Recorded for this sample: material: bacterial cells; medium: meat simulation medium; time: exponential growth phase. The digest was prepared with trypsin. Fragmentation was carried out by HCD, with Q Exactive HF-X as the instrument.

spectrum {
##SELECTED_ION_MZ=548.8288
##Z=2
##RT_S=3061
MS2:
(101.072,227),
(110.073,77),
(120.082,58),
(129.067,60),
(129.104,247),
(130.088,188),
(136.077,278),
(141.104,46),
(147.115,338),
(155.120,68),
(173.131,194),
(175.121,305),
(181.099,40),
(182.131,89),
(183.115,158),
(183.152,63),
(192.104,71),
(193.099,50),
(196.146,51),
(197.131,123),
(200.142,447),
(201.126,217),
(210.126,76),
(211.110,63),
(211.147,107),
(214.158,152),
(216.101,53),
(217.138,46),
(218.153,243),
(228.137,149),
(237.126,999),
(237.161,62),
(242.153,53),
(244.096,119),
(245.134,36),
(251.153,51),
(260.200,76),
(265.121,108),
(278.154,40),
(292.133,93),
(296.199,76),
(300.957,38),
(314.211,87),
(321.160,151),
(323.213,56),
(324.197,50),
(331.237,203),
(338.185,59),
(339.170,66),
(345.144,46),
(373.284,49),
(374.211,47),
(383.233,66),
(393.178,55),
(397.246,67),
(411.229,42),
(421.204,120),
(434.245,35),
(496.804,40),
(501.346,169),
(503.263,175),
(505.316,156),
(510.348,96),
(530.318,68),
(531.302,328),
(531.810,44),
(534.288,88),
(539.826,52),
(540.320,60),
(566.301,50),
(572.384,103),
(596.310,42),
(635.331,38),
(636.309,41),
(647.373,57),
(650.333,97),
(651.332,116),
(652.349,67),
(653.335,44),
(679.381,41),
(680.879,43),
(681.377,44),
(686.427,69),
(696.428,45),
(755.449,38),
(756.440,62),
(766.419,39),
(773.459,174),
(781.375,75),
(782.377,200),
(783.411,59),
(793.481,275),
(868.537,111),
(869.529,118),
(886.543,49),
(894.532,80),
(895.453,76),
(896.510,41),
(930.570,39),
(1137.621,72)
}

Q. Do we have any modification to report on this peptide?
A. The answer is no.

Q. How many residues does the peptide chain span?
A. 10 residues long.

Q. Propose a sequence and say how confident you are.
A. TYAFIGLLAK (prob. 99%)

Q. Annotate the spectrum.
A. {"immonium F": 120.082, "y1-H2O": 129.104, "y1-NH3": 130.088, "immonium Y": 136.077, "y1": 147.115, "y2-H2O": 200.142, "y2-NH3": 201.126, "y2": 218.153, "a2": 237.126, "b2": 265.121, "y3-NH3": 314.211, "y3": 331.237, "y5": 501.346, "prec-H2O(2+)": 539.826, "prec-NH3(2+)": 540.320, "b5": 596.310, "b6-H2O": 635.331, "b6": 653.335, "b7": 766.419}

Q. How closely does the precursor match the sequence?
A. The error is +9.3 ppm, given a calculated m/z of 548.8237.

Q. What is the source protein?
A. Spermidine Putrescine ABC transporter permease component PotB (TC 3.A.1.11.1) (C122C_0257, A0ABP2B9M1, Leuconostoc gasicomitatum), residues 116 to 125; it is shared, with other genes numbering 1.

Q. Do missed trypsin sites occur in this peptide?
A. No missed sites.